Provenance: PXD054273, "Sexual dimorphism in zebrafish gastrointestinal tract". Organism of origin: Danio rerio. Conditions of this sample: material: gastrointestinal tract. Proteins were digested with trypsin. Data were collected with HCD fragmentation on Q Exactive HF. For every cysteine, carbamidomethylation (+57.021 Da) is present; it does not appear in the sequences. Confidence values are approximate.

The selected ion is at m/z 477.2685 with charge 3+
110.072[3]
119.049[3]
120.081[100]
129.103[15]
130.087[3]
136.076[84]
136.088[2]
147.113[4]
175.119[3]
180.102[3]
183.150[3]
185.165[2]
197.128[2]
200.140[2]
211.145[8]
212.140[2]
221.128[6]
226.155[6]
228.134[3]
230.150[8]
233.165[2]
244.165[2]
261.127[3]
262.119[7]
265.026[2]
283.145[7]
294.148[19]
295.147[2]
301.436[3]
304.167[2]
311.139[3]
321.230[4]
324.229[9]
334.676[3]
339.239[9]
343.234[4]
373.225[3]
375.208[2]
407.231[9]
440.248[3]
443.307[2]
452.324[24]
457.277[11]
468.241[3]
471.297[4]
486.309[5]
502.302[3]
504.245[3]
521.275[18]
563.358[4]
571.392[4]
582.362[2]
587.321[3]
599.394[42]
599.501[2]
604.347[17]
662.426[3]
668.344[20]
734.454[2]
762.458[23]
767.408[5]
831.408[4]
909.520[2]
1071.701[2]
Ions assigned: 147.113 (y1+ +K), 294.148 (y2+ +M(ox)), 407.231 (y3+ +I), 521.275 (y4+ +N), 668.344 (y5+ +F), 334.676 (y5++), 831.408 (y6+ +Y), 226.155 (b2+ +KP), 339.239 (b3+ +L), 452.324 (b4+ +L), 599.394 (b5+ +F), 762.458 (b6+ +Y), 909.520 (b7+ +F), 129.103 (y1-H2O+), 130.087 (y1-NH3+), 230.150 (y2-CH4SO+), 343.234 (y3-CH4SO+), 457.277 (y4-CH4SO+), 504.245 (y4-NH3+), 604.347 (y5-CH4SO+), 767.408 (y6-CH4SO+), 321.230 (b3-H2O+), 582.362 (b5-NH3+), 183.150 (internal PL-CO), 200.140 (internal NI-CO), 211.145 (internal PL), 228.134 (internal NI), 261.127 (internal IM(ox)), 262.119 (internal FN), 283.145 (internal FY-CO), 311.139 (internal FY), 324.229 (internal PLL), 471.297 (internal PLLF), 120.081 (imm. F), 136.076 (imm. Y)
Top hit: KPLLFYFNIM(ox)K
Assignment confidence: confident, 99%
Modified residues: oxidation on M10; Chemical formula: C71H108N14O15S; Monoisotopic mass: 1428.7839 Da; Mass error: -0.2 ppm; Share of listed intensity explained: 86%; Taxon: Danio rerio; Order not shown by the fragments: K1-P2